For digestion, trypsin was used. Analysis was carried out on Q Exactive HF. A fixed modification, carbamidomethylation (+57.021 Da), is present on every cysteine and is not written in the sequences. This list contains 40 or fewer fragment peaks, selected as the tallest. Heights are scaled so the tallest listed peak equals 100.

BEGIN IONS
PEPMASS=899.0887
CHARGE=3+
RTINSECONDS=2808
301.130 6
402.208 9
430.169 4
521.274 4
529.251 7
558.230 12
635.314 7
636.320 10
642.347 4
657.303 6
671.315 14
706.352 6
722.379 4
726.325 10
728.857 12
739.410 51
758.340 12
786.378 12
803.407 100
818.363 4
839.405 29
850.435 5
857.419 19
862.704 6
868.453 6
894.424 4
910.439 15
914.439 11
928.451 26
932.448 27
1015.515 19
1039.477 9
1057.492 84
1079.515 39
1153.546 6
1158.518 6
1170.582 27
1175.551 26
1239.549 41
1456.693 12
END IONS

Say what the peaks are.
521.274 (y4); 635.314 (y5); 706.352 (y6); 803.407 (y7); 402.208 (y7^2); 932.448 (y8); 1079.515 (y9); 1239.549 (y10); 301.130 (b2); 430.169 (b3); 558.230 (b4); 671.315 (b5); 758.340 (b6); 857.419 (b7); 928.451 (b8); 1057.492 (b9); 529.251 (b9^2); 1170.582 (b10); 636.320 (b11^2); 1456.693 (b13); 728.857 (b13^2); 739.410 (y7-CH4SO); 786.378 (y7-NH3); 868.453 (y8-CH4SO); 914.439 (y8-H2O); 1015.515 (y9-CH4SO); 1175.551 (y10-CH4SO); 839.405 (b7-H2O); 910.439 (b8-H2O); 1039.477 (b9-H2O); 1153.546 (b10-NH3); 657.303 (PANQM(+15.99)V internal)

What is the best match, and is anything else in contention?
#1 YHEQLSVAEITNACFEPANQM(+15.99)VK	confident, 99%

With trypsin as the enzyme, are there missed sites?
Count: 0.

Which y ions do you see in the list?
y4, y5, y6, y7, y8, y9 and y10.